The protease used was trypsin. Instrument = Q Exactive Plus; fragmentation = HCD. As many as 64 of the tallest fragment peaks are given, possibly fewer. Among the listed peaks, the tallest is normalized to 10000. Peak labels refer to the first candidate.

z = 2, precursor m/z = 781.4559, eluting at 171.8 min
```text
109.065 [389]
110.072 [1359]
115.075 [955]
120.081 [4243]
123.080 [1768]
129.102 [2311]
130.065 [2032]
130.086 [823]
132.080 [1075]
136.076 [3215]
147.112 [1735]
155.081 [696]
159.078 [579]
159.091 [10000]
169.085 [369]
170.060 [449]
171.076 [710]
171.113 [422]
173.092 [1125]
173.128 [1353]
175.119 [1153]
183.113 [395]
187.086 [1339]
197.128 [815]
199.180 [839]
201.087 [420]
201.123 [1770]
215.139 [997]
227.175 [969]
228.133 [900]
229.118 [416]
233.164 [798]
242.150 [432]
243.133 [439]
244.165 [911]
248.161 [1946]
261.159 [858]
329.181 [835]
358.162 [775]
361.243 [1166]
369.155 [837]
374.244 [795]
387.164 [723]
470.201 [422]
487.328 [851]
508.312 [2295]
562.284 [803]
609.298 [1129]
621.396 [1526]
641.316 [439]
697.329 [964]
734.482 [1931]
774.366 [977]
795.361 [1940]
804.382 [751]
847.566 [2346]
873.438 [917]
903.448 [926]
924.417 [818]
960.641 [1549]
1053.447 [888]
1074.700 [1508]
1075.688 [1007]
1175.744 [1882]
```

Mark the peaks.
147.11,y1 +K
248.16,y2 +T
361.24,y3 +L
508.31,y4 +F
621.40,y5 +L
734.48,y6 +L
847.57,y7 +L
960.64,y8 +L
1074.70,y9 +N
1175.74,y10 +T
201.09,b2 +EA
387.16,b3 +W
129.10,y1-H2O
130.09,y1-NH3
369.16,b3-H2O
470.20,b4-H2O
697.33,b6-H2O
173.09,a2
197.13,internal LT-H2O
199.18,internal LL-CO
215.14,internal LT
227.18,internal LL
228.13,internal NL
233.16,internal LF-CO
261.16,internal LF
329.18,internal TNL
374.24,internal LLF
487.33,internal LLLF
120.08,imm F
159.09,imm W

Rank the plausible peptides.
EAWTNLLLLFLTK [0.99]

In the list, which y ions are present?
y1, y2, y3, y4, y5, y6, y7, y8, y9 and y10.